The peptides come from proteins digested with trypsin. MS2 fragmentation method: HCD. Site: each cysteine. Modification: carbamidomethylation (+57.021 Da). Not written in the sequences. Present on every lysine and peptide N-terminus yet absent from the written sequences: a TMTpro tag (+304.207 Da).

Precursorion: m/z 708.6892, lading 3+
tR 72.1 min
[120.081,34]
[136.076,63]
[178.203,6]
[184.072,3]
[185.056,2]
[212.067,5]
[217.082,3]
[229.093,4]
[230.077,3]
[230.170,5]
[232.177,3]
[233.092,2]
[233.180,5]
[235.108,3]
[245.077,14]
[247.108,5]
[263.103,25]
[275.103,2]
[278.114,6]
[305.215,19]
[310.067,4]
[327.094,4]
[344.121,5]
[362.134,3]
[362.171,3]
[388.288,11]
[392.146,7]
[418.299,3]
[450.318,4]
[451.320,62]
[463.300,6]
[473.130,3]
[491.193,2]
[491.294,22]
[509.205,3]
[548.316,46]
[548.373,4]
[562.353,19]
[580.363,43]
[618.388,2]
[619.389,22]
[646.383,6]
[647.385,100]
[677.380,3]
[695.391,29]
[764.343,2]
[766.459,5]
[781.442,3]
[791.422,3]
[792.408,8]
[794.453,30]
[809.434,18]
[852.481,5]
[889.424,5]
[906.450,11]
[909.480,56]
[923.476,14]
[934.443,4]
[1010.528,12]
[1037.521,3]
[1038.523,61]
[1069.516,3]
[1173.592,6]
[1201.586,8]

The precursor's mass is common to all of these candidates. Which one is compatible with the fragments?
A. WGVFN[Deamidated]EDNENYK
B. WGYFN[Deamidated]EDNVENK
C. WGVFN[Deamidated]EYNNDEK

Answer C: WGVFN[Deamidated]EYNNDEK.

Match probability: 99%
Peak annotations: 451.32 (y1+), 580.36 (y2+), 695.39 (y3+), 809.43 (y4+), 923.48 (y5+), 491.29 (b1+), 548.32 (b2+), 647.39 (b3+), 794.45 (b4+), 909.48 (b5+), 1038.52 (b6+), 1201.59 (b7+), 562.35 (y2-H2O+), 677.38 (y3-H2O+), 791.42 (y4-H2O+), 792.41 (y4-NH3+), 906.45 (y5-NH3+), 1069.52 (y6-NH3+), 463.30 (a1+), 619.39 (a3+), 766.46 (a4+), 1010.53 (a6+), 1173.59 (a7+), 217.08 (N[Deamidated]E-CO internal), 229.09 (NN internal), 230.08 (ND internal), 235.11 (FN[Deamidated]-CO internal), 245.08 (N[Deamidated]E internal), 263.10 (FN[Deamidated] internal), 278.11 (YN internal), 344.12 (NND internal), 362.17 (VFN[Deamidated] internal), 392.15 (FN[Deamidated]E internal), 120.08 (imm F), 136.08 (imm Y), 305.22 (cleaved tag)